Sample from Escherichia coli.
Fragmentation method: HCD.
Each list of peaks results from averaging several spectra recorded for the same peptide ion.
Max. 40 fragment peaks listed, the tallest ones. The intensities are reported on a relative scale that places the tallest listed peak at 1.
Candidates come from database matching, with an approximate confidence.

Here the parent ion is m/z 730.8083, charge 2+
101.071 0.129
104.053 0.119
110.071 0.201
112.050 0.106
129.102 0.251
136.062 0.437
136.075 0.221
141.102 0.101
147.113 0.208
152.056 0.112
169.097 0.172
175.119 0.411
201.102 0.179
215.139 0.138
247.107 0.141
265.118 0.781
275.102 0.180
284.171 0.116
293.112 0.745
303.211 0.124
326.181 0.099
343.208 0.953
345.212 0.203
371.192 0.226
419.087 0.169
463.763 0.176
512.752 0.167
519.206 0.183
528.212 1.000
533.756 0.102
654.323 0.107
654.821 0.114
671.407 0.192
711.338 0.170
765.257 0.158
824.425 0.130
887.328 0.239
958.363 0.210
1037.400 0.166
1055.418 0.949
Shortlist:
- EYLPASY[+79.9663]HEGSK: 0.90
Calculated mass: 1459.6021 Da
Intensity explained: 54%
Bond coverage: 5 of 11
Protein match: Bifunctional aldehyde-alcohol dehydrogenase AdhE (adhE, P0A9Q7)
Residues: 684-695
Organism: Escherichia coli
Interpreted peaks:
- 147.113: y1
- 887.328: y7
- 958.363: y8
- 1055.418: y9
- 528.212: y9++
- 293.112: b2
- 129.102: y1-H2O
- 1037.400: y9-H2O
- 519.206: y9-H2O++
- 275.102: b2-H2O
- 265.118: a2
- 141.102: internal-PA-CO
- 169.097: internal-PA
- 765.257: internal-PASY[+79.9663]HE
- 110.071: imm H
- 136.075: imm Y